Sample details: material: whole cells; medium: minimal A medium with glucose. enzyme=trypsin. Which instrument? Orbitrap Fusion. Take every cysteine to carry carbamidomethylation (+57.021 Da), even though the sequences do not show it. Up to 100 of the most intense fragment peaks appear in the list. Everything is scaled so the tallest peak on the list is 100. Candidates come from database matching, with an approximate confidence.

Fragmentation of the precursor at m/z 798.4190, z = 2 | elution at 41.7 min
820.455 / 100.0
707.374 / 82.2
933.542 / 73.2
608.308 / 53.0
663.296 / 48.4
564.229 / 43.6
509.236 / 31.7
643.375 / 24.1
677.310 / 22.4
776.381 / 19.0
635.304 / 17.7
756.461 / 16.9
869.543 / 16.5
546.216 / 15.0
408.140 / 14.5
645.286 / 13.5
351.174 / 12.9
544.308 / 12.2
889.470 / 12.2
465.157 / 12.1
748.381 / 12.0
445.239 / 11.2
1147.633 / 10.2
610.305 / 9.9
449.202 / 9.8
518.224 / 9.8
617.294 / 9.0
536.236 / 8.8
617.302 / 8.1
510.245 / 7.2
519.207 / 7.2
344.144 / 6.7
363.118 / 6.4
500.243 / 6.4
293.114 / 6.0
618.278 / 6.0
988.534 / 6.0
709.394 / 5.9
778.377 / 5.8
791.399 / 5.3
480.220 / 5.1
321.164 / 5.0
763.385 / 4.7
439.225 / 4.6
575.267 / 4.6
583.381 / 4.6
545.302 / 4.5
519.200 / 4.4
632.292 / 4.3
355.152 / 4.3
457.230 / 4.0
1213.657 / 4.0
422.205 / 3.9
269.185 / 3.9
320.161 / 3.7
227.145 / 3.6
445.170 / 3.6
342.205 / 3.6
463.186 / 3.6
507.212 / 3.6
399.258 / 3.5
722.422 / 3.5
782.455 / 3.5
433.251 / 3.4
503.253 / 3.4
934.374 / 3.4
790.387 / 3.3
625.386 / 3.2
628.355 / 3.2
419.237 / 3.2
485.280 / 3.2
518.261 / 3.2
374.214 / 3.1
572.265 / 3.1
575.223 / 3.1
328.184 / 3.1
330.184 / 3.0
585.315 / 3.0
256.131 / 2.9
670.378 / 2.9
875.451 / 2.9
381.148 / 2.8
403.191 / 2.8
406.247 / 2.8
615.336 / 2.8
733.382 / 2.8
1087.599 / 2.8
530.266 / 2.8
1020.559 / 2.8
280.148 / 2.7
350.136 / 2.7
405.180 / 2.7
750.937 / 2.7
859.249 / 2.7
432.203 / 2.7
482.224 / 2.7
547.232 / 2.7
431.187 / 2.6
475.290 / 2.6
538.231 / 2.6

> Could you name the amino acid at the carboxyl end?
That is lysine (K).

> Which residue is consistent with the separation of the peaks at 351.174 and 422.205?
The gap is 71.031, which matches alanine (A), residue mass 71.037.

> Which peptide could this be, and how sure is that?
VGYEDVILVVSAM(ox)GK 0.99

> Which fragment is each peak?
internal YE 293.11
b3 320.16
internal DVI 328.18
internal EDV 344.14
internal GYE 350.14
y3 351.17
internal LVVS 399.26
y4-NH3 405.18
internal YED 408.14
y4 422.21
b4-H2O 431.19
y5-CH4SO 445.24
b4 449.20
internal EDVI 457.23
internal GYED 465.16
y5 509.24
a5 536.24
y6-CH4SO 544.31
b5-H2O 546.22
b5 564.23
y6 608.31
a6 635.30
y7-CH4SO 643.38
b6-H2O 645.29
b6 663.30
y7 707.37
a7 748.38
y8-CH4SO 756.46
b7 776.38
y8 820.46
y9-CH4SO 869.54
b8 889.47
y9 933.54
b9 988.53
b10 1087.60
y11 1147.63

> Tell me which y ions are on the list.
y3, y4, y5, y6, y7, y8, y9 and y11.